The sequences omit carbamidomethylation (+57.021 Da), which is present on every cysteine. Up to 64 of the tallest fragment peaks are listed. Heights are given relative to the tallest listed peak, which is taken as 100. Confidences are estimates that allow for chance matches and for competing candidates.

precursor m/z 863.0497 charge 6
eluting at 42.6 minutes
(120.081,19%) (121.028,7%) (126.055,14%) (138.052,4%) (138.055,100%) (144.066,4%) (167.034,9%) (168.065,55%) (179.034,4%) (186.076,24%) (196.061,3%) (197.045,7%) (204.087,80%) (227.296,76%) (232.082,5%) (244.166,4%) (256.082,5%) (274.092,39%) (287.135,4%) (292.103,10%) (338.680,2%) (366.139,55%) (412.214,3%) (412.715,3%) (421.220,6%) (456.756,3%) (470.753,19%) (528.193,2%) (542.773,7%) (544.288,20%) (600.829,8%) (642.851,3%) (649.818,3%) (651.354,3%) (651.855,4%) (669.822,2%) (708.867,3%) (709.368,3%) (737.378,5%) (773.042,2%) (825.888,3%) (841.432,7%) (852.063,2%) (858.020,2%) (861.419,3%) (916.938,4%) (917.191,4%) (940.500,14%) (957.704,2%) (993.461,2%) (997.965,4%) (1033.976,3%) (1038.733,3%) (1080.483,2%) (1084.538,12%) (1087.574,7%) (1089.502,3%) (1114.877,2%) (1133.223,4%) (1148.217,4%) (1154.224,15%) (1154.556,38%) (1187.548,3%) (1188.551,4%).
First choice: none found
Precursor neutral mass: 5172.255 Da

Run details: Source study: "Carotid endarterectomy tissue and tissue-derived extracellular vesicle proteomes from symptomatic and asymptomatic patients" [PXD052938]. Sample source (organism): Homo sapiens. Digested with trypsin. Instrument: Orbitrap Exploris 480; fragmentation: HCD.